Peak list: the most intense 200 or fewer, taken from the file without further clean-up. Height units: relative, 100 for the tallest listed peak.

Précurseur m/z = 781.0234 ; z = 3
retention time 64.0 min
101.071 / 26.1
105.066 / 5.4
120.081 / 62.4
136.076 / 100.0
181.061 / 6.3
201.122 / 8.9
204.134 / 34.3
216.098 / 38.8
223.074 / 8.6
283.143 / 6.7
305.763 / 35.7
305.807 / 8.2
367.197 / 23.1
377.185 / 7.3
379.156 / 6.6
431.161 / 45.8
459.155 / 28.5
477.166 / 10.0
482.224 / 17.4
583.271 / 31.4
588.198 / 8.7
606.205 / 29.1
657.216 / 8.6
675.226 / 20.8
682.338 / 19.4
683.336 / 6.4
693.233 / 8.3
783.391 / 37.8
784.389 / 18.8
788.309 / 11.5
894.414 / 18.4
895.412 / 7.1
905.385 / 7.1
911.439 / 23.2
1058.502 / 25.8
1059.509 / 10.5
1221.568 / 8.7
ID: EPC(triox)VESLVSQYFQTVTDYGK, 85%; else anything else, 15%
Monoisotopic mass: 2340.0468 Da
Precursor error: +0.7 ppm
Share of listed intensity explained: 82%
Bonds covered: 13 of 19
Species: Homo sapiens
Measured neutral mass: 2340.048 Da
Order taken from the database: E1-V4, L7-V8, S9-Q10, G19-K20
Peak identities:
  204.134 y2
  367.197 y3
  482.224 y4
  583.271 y5
  682.338 y6
  783.391 y7
  911.439 y8
  1058.502 y9
  1221.568 y10
  477.166 b4
  606.205 b5
  693.233 b6
  905.385 b8
  894.414 y8-NH3
  459.155 b4-H2O
  588.198 b5-H2O
  675.226 b6-H2O
  788.309 b7-H2O
  201.122 int. SL
  216.098 int. SQ
  101.071 Q immonium
  120.081 F immonium
  136.076 Y immonium
  683.336 y6 iso1
  784.389 y7 iso1
  895.412 y8-NH3 iso1
  1059.509 y9 iso1

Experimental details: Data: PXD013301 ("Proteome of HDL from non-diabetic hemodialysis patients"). Sample organism: Homo sapiens. Conditions of this sample: material: HDL from plasma; clinical group: healthy control (potential kidney donor). The digest was prepared with trypsin. MS/MS acquired on Q Exactive.